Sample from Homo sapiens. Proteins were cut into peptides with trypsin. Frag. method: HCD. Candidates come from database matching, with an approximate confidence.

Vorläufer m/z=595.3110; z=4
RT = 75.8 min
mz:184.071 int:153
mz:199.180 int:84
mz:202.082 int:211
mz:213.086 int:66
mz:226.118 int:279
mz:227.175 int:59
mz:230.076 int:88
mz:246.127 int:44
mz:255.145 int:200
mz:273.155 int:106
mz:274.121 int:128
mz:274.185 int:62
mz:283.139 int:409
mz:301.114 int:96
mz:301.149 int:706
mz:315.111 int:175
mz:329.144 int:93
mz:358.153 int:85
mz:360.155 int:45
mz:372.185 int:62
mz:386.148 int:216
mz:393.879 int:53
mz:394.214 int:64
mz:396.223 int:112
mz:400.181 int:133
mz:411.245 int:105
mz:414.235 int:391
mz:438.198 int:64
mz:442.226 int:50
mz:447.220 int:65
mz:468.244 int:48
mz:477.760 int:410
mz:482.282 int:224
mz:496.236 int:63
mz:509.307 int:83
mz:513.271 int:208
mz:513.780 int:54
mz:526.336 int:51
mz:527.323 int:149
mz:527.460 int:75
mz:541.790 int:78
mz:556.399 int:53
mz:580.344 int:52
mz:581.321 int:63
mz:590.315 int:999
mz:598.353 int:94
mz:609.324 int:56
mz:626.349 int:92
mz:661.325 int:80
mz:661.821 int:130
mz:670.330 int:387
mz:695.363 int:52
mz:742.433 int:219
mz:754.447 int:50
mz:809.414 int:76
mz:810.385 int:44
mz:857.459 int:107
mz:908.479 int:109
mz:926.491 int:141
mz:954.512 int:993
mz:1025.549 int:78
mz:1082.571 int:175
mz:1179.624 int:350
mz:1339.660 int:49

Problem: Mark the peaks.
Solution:
* 274.185 = y2
* 411.245 = y3
* 482.282 = y4
* 742.433 = y6
* 857.459 = y7
* 954.512 = y8
* 477.760 = y8^2+
* 1025.549 = y9
* 1082.571 = y10
* 541.790 = y10^2+
* 1179.624 = y11
* 590.315 = y11^2+
* 393.879 = y11^3+
* 1339.660 = y12
* 670.330 = y12^2+
* 447.220 = y12^3+
* 202.082 = b2
* 301.149 = b3
* 414.235 = b4
* 598.353 = b6
* 926.491 = b9
* 661.325 = y12-H2O^2+
* 661.821 = y12-NH3^2+
* 184.071 = b2-H2O
* 283.139 = b3-H2O
* 396.223 = b4-H2O
* 509.307 = b5-H2O
* 580.344 = b6-H2O
* 695.363 = b7-H2O
* 809.414 = b8-H2O
* 908.479 = b9-H2O
* 273.155 = a3
* 199.180 = int. LL-CO
* 213.086 = int. PD
* 226.118 = int. PGA
* 227.175 = int. LL
* 230.076 = int. DN
* 246.127 = int. IC[Carbamidomethyl]-CO
* 274.121 = int. IC[Carbamidomethyl]
* 301.114 = int. ADN
* 315.111 = int. C[Carbamidomethyl]PG
* 329.144 = int. DNV
* 360.155 = int. PDF
* 386.148 = int. C[Carbamidomethyl]PGA
* 400.181 = int. ADNV
* 438.198 = int. PGAPD
* 442.226 = int. DNVI
* 394.214 = y11^3+ 13C

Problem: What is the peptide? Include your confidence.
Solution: [Carbamyl]-GTVLLADNVIC[Carbamidomethyl]PGAPDFLAHVR
Conf.: 0.99
Alternatives: none

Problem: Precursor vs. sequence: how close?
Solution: The deviation from the calculated m/z of 595.3126 is -2.7 ppm.